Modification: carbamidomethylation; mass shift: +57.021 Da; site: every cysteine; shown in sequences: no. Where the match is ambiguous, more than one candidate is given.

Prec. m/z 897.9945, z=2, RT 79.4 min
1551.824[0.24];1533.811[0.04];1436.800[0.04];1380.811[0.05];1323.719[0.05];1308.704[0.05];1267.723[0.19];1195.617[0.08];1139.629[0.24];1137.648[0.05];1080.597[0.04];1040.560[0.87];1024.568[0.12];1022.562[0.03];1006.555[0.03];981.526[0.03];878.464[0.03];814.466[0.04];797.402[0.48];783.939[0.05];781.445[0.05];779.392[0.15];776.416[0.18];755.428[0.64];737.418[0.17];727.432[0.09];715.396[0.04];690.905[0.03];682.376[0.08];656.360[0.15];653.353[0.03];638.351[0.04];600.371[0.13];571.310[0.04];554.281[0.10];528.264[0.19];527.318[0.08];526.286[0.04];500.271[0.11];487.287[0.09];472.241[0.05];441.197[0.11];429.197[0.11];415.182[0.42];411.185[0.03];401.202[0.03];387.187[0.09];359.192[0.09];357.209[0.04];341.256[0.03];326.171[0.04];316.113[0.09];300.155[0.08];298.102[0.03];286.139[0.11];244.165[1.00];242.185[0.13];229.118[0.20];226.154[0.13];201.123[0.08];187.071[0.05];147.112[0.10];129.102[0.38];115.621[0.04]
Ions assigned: y1 +K = 147.11, y2 +P = 244.17, y3 +D = 359.19, y4 +K = 487.29, y5 +I = 600.37, y6 +D = 715.40, y7 +V = 814.47, y9 +PE = 1040.56, y10 +V = 1139.63, y11 +K = 1267.72, y12 +I = 1380.81, y12(2+) = 690.91, y14(2+) +GE = 783.94, b2 +VE = 229.12, b3 +G = 286.14, b4 +E = 415.18, b5 +I = 528.26, b6 +K = 656.36, b7 +V = 755.43, b9 +PE = 981.53, b10 +V = 1080.60, b11 +D = 1195.62, b12 +I = 1308.70, b13 +K = 1436.80, b14 +D = 1551.82, b14(2+) = 776.42, y1-H2O = 129.10, y2-H2O = 226.15, b6-H2O = 638.35, b7-H2O = 737.42, b14-H2O = 1533.81, a2 = 201.12, a4 = 387.19, a5 = 500.27, a7 = 727.43, int EG = 187.07, int IK = 242.19, int EGE-H2O = 298.10, int GEI = 300.16, int EGE = 316.11, int VPE = 326.17, int IKV = 341.26, int DIK = 357.21, int EGEI = 429.20, int PEVD = 441.20, int DIKD = 472.24, int PEVDI = 554.28, int PEVDIK = 682.38
Proposed sequence: VEGEIKVPEVDIKDPK
How sure: near certain
Modified residues: none; Formula: C80H135N19O27; Theoretical neutral mass: 1793.9775 Da; Mass error: -1.7 ppm; Cleavages seen: 13 of 15; Taxon: Mus musculus; Observed mass: 1793.974 Da

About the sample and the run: The sample was sourced from Mus musculus. The protein sample was treated with trypsin for digestion. Instrument = Orbitrap Exploris 480; fragmentation = HCD.